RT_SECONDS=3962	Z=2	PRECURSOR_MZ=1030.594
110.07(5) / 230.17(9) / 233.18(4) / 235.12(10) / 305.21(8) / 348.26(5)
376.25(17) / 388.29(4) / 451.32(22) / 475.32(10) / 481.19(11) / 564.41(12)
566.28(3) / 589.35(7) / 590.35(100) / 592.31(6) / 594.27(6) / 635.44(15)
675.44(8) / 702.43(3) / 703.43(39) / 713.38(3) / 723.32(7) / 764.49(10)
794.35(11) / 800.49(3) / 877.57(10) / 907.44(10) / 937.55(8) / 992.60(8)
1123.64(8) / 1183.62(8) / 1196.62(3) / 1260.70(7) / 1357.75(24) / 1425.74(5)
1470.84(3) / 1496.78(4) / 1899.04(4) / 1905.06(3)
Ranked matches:
#1 [TMTpro]-AVDIPHMDIEALK[TMTpro] 99%
Formula: C80[13C]14H156N18[15N]4O26S | Cleavages seen: 12 of 12 | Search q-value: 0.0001 | Protein: Large ribosomal subunit protein uL1 (Rpl10a, P53026) | Organism: Mus musculus | Precursor neutral mass: 2059.173 Da
Peaks accounted for: y1 (451.32); y2 (564.41); y3 (635.44); y4 (764.49); y5 (877.57); y6 (992.60); y7 (1123.64); y8 (1260.70); y9 (1357.75); y10 (1470.84); b1 (376.25); b2 (475.32); b3 (590.35); b4 (703.43); b5 (800.49); b6 (937.55); b8 (1183.62); b8²⁺ (592.31); b10 (1425.74); b10²⁺ (713.38); b11 (1496.78); a1 (348.26); a4 (675.44); internal-PH (235.12); internal-PHMD (481.19); internal-PHMDI (594.27); internal-PHMDIE (723.32); imm(H) (110.07); intact tag (305.21)

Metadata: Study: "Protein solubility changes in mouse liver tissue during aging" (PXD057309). This one is from Mus musculus. The study examines how protein solubility changes in mouse liver with age, profiling soluble and insoluble (insolubilome) protein fractions. Liver tissue fractions from mice of different ages were TMT 18-plex labelled, pooled and fractionated, so each run holds all conditions. Sample conditions: run type: fraction series; material: liver; fraction: 48. The protein sample was treated with trypsin for digestion. The instrument was Orbitrap Exploris 480, and the fragmentation method was HCD.